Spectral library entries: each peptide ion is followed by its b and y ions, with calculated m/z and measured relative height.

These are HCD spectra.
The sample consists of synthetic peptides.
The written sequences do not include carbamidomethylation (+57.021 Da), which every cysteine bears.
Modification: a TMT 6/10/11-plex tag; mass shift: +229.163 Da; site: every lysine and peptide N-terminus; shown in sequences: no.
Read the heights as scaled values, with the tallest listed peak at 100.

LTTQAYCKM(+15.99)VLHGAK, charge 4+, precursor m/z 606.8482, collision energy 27
321.200 / 60 <y_4^2+>
504.334 / 100 <y_3>
641.020 / 40 <b_12^3+>
641.393 / 80 <y_4>
744.445 / 20 <b_5>
892.496 / 20 <b_11^2+>

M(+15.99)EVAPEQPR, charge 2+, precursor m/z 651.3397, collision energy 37
175.119 / 34 <y_1>
272.172 / 52 <y_2>
377.206 / 20 <b_1>
400.230 / 100 <y_3>
506.248 / 23 <b_2>
605.317 / 24 <b_3>
626.326 / 59 <y_5>
676.354 / 50 <b_4>
697.363 / 58 <y_6>
796.431 / 69 <y_7>
902.449 / 21 <b_6>
925.474 / 72 <y_8>
1030.508 / 14 <b_7>

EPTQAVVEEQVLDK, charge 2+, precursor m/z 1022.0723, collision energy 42
359.213 / 100 <b_1>
376.276 / 95 <y_1>
456.266 / 10 <b_2>
491.303 / 21 <y_2>
557.313 / 12 <b_3>
604.387 / 20 <y_3>
685.372 / 30 <b_4>
703.455 / 8 <y_4>
756.409 / 41 <b_5>
831.514 / 4 <y_5>
855.477 / 20 <b_6>
954.546 / 7 <b_7>
960.556 / 6 <y_6>
1083.588 / 4 <b_8>
1089.599 / 4 <y_7>
1188.667 / 2 <y_8>
1212.631 / 3 <b_9>
1287.736 / 2 <y_9>
1340.690 / 1 <b_10>

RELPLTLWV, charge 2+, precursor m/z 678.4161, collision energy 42
118.086 / 3 <y_1>
304.166 / 37 <y_2>
363.229 / 62 <b_4^2+>
386.271 / 23 <b_1>
419.771 / 63 <b_5^2+>
470.295 / 100 <b_6^2+>
515.314 / 23 <b_2>
526.837 / 24 <b_7^2+>
628.398 / 22 <b_3>
838.535 / 23 <b_5>
939.582 / 67 <b_6>
1052.667 / 29 <b_7>

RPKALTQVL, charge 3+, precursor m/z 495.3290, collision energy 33
132.102 / 31 <y_1>
193.639 / 5 <b_1^2+>
231.170 / 17 <y_2>
386.271 / 5 <b_1>
420.795 / 2 <b_3^2+>
460.277 / 3 <y_4>
512.855 / 7 <b_5^2+>
549.858 / 8 <y_8^2+>
563.379 / 25 <b_6^2+>
627.408 / 100 <b_7^2+>
676.943 / 18 <b_8^2+>
1125.751 / 2 <b_6>

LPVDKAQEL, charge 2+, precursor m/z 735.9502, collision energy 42
132.102 / 3 <y_1>
343.254 / 100 <b_1>
440.307 / 8 <b_2>
506.334 / 8 <b_5^2+>
539.375 / 9 <b_3>
541.852 / 7 <b_6^2+>
605.882 / 7 <b_7^2+>
654.402 / 37 <b_4>
670.403 / 7 <b_8^2+>
817.498 / 31 <y_5>
932.525 / 14 <y_6>
1031.593 / 5 <y_7>
1128.646 / 48 <y_8>

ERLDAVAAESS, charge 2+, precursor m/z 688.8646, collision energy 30
106.050 / 5 <y_1>
193.082 / 21 <y_2>
322.124 / 4 <y_3>
359.213 / 2 <b_1>
393.162 / 2 <y_4>
407.735 / 6 <b_5^2+>
457.269 / 15 <b_6^2+>
464.199 / 2 <y_5>
492.787 / 27 <b_7^2+>
515.314 / 2 <b_2>
528.306 / 38 <b_8^2+>
592.827 / 100 <b_9^2+>
634.304 / 2 <y_7>
636.343 / 47 <b_10^2+>
743.425 / 11 <b_4>
814.462 / 3 <b_5>
913.530 / 5 <b_6>
984.568 / 10 <b_7>
1018.516 / 1 <y_10>
1055.605 / 8 <b_8>
1184.647 / 6 <b_9>

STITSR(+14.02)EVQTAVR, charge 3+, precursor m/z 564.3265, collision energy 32
175.119 / 100 <y_1>
274.187 / 3 <y_2>
317.202 / 8 <b_1>
337.203 / 7 <y_6^2+>
345.224 / 9 <y_3>
418.250 / 11 <b_2>
445.269 / 28 <b_6^2+>
446.272 / 27 <y_4>
509.790 / 16 <b_7^2+>
530.299 / 5 <y_9^2+>
531.334 / 95 <b_3>
559.324 / 100 <b_8^2+>
574.331 / 44 <y_5>
580.823 / 4 <y_10^2+>
623.354 / 9 <b_9^2+>
632.382 / 60 <b_4>
637.365 / 7 <y_11^2+>
673.399 / 20 <y_6>
673.878 / 21 <b_10^2+>
687.889 / 17 <y_12^2+>
709.396 / 79 <b_11^2+>
719.414 / 18 <b_5>
758.930 / 70 <b_12^2+>
802.442 / 24 <y_7>

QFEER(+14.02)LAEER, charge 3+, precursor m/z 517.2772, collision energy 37
120.081 / 12 <immonium F>
175.119 / 80 <y_1>
304.162 / 100 <y_2>
358.229 / 41 <b_1>
394.225 / 23 <y_6^2+>
433.204 / 10 <y_3>
458.746 / 70 <y_7^2+>
467.253 / 13 <b_5^2+>
504.241 / 31 <y_4>
505.297 / 19 <b_2>
523.795 / 6 <b_6^2+>
559.314 / 18 <b_7^2+>
596.801 / 11 <y_9^2+>
617.325 / 39 <y_5>
623.835 / 41 <b_8^2+>
634.340 / 59 <b_3>
688.356 / 30 <b_9^2+>
763.382 / 16 <b_4>

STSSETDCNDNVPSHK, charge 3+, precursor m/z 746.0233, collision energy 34
257.171 / 18 <y_2^2+>
300.687 / 4 <y_3^2+>
317.202 / 4 <b_1>
349.213 / 57 <y_4^2+>
376.276 / 16 <y_1>
398.748 / 3 <y_5^2+>
418.250 / 5 <b_2>
505.282 / 6 <b_3>
513.335 / 12 <y_2>
592.314 / 4 <b_4>
600.367 / 7 <y_3>
650.319 / 3 <y_9^2+>
697.419 / 100 <y_4>
721.357 / 17 <b_5>
796.488 / 4 <y_5>
822.404 / 13 <b_6>
937.431 / 19 <b_7>
1097.462 / 5 <b_8>
1326.532 / 7 <b_10>
1440.575 / 11 <b_11>
1539.643 / 5 <b_12>

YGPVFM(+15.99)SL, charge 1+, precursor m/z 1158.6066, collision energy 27
366.169 / 6 <y_3>
393.234 / 69 <b_1>
450.255 / 49 <b_2>
513.238 / 12 <y_4>
547.308 / 6 <b_3>
646.376 / 99 <b_4>
709.359 / 21 <y_6>
766.380 / 56 <y_7>
793.445 / 100 <b_5>
940.480 / 49 <b_6>
1027.512 / 29 <b_7>

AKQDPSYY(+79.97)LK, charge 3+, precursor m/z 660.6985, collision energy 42
301.207 / 5 <b_1>
329.736 / 3 <b_2^2+>
376.276 / 18 <y_1>
393.766 / 5 <b_3^2+>
451.279 / 100 <b_4^2+>
489.360 / 10 <y_2>
499.805 / 1 <b_5^2+>
543.321 / 4 <b_6^2+>
624.853 / 3 <b_7^2+>
658.465 / 1 <b_2>
732.389 / 4 <y_3>
786.524 / 1 <b_3>
895.453 / 3 <y_4>
901.551 / 6 <b_4>
982.485 / 2 <y_5>
1079.538 / 9 <y_6>

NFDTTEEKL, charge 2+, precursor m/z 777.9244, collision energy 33
344.213 / 46 <b_1>
489.360 / 38 <y_2>
491.282 / 20 <b_2>
606.308 / 100 <b_3>
618.402 / 23 <y_3>
707.356 / 11 <b_4>
712.377 / 50 <b_8^2+>
747.445 / 13 <y_4>
808.404 / 10 <b_5>
848.493 / 13 <y_5>
937.446 / 16 <b_6>
949.540 / 53 <y_6>
1064.567 / 16 <y_7>
1066.489 / 19 <b_7>
1211.636 / 16 <y_8>

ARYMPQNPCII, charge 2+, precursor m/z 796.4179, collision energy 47
132.102 / 14 <y_1>
301.207 / 45 <b_1>
424.736 / 61 <b_5^2+>
457.308 / 67 <b_2>
488.765 / 100 <b_6^2+>
545.787 / 73 <b_7^2+>
620.372 / 16 <b_3>
751.412 / 35 <b_4>
848.465 / 16 <b_5>
976.524 / 49 <b_6>
1090.567 / 47 <b_7>